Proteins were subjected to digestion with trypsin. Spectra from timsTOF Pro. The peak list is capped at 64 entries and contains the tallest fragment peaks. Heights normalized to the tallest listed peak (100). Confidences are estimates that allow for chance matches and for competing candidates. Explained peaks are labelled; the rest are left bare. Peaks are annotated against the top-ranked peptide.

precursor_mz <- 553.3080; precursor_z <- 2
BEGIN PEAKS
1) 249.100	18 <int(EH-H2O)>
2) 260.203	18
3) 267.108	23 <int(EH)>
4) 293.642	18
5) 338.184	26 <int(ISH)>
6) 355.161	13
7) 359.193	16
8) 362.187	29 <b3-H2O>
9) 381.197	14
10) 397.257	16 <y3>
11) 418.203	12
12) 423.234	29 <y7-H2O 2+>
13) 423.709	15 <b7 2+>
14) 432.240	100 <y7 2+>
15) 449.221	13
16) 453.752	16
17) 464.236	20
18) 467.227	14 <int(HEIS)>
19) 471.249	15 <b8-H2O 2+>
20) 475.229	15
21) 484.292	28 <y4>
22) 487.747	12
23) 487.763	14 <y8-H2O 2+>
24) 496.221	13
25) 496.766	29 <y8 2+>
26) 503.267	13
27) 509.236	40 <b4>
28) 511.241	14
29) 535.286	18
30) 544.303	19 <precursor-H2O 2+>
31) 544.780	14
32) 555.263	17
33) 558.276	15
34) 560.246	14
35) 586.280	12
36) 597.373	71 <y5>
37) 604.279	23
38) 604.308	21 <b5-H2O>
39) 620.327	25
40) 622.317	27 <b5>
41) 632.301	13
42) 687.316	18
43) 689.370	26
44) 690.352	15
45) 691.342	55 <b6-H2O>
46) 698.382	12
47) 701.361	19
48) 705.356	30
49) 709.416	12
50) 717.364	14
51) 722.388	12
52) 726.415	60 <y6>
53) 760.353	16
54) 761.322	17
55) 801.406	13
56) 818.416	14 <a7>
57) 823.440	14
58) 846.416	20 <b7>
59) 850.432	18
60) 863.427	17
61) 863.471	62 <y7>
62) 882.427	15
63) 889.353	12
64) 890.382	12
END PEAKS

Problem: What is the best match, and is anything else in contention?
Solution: LEHEISHLK - very high